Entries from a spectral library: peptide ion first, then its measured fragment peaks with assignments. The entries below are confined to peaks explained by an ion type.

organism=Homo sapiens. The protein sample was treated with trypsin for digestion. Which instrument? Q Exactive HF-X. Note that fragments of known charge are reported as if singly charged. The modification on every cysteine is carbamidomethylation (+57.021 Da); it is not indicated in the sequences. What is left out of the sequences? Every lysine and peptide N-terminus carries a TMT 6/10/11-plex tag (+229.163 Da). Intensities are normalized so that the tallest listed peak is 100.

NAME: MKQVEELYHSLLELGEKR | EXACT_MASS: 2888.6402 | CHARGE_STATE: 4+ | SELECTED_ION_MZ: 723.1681
M/Z & Abundance & Annotation \\
101.071 & 9 & immonium Q \\
102.055 & 11 & immonium E \\
110.072 & 100 & immonium H \\
136.076 & 31 & immonium Y \\
175.119 & 15 & y1 \\
230.171 & 82 & intact tag \\
532.379 & 11 & y2 \\
818.534 & 5 & a3 \\
831.528 & 15 & y5 \\
846.530 & 9 & b3 \\
1074.641 & 12 & b5 \\
1175.689 & 7 & a6 \\
1203.684 & 29 & b6 \\
1273.772 & 15 & y9 \\
1288.777 & 4 & a7 \\
1316.768 & 25 & b7 \\
1410.828 & 11 & y10 \\
1451.839 & 4 & a8 \\
1479.833 & 15 & b8 \\
1573.896 & 6 & y11 \\
1616.894 & 6 & b9 \\
1685.913 & 9 & b10-H2O \\
1703.923 & 10 & b10 \\
1816.018 & 5 & y13 \\
2889.657 & 80 & p \\
Match probability: 0.99